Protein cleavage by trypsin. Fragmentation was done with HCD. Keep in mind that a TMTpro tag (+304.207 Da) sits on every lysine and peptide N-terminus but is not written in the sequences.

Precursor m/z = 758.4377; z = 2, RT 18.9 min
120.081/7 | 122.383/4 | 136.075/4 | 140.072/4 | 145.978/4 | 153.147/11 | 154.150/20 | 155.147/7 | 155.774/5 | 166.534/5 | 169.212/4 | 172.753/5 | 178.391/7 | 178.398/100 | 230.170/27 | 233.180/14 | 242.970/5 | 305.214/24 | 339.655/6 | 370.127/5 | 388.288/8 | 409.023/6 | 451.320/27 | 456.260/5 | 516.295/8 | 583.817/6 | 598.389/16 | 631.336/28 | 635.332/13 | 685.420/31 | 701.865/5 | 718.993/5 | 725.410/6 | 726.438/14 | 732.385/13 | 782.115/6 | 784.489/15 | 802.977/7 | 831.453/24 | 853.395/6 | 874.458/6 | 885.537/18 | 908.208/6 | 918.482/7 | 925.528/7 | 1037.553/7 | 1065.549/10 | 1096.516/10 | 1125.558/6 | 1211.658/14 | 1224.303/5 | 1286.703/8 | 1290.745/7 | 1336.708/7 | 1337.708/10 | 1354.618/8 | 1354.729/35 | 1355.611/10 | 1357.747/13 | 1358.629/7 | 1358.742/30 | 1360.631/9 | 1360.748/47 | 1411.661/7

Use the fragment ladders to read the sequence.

Taking the precursor at m/z 758.4377 with its charge of 2+, we get a neutral mass of 1514.861 Da.

y series | from C-terminus | start H2O + H+ (19.018):
y1 451.320: +432.302 = K(+304.21)
y2 598.389: +147.069 = F
y3 685.420: +87.031 = S
y4 784.489: +99.069 = V
y5 885.537: +101.048 = T
Between the last y ion and the whole peptide (MH+): 630.33 = tentatively Y + Y, after taking off the terminal +304.21

b ions in order from the N-terminus, measured from a proton (1.007):
b? 631.336: +630.329 = tentatively Y + Y, after taking off the terminal +304.21
b? 732.385: +101.049 = T
b? 831.453: +99.068 = V
b? 918.482: +87.029 = S
b? 1065.549: +147.067 = F
From the final b ion to the full peptide (MH+, water subtracted): 432.31 = K(+304.21)

What the steps support is [630.329]TVSFK; they leave the rest open.

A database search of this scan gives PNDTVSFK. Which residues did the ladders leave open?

The gap of 630.329 is [TMTpro]-PND, calculated 630.330.
Whole peptide: calculated 1514.859 Da, measured 1514.861.

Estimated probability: 0.98
Assigned peaks:
451.320	y1
598.389	y2
685.420	y3
784.489	y4
885.537	y5
631.336	b3
732.385	b4
831.453	b5
918.482	b6
1065.549	b7
1037.553	a7
120.081	F immonium
305.214	whole tag